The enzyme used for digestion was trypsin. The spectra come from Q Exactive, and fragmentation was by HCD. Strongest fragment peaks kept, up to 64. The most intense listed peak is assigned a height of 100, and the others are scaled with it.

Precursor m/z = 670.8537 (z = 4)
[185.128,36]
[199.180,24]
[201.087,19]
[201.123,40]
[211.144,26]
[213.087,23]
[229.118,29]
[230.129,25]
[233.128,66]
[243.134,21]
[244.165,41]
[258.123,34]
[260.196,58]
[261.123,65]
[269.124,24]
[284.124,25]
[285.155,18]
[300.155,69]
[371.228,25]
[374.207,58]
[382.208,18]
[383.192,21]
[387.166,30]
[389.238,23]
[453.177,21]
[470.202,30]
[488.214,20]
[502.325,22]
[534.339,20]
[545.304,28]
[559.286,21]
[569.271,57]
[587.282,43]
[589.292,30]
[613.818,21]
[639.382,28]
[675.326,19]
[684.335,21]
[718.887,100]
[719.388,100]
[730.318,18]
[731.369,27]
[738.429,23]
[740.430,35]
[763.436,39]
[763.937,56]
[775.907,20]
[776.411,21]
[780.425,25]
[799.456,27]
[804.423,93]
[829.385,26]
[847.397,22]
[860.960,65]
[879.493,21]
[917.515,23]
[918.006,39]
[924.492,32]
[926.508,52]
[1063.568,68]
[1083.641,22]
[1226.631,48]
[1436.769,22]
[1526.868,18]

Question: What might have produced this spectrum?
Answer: WAETVPYLLGNPLYHWTHLELK [0.99]

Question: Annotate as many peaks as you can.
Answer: 201.087 is internal AE, 201.123 is internal TV, 211.144 is internal PL, 230.129 is a2, 233.128 is internal PY-CO, 243.134 is internal LE, 258.123 is b2, 260.196 is y2, 261.123 is internal PY, 269.124 is internal GNP, 285.155 is internal LGN, 371.228 is y3-H2O, 374.207 is internal PYL, 382.208 is internal LGNP, 387.166 is b3, 389.238 is y3, 470.202 is b4-H2O, 488.214 is b4, 502.325 is y4, 559.286 is a5, 569.271 is b5-H2O, 587.282 is b5, 613.818 is y9^2, 639.382 is y5, 684.335 is b6, 718.887 is y11^2, 719.388 is y11^2 13C, 740.430 is y6, 775.907 is y12^2, 776.411 is y12^2 13C, 804.423 is y13^2, 829.385 is b7-H2O, 847.397 is b7, 860.960 is y14^2, 926.508 is y7, 1063.568 is y8, 1226.631 is y9, 1436.769 is y11

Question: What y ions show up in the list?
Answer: y2, y3, y4, y5, y6, y7, y8, y9, y11, y12, y13 and y14.

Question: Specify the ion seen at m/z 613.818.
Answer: What appears at m/z 613.818 is y9^2, namely the last 9 residues (YHWTHLELK), charge 2+.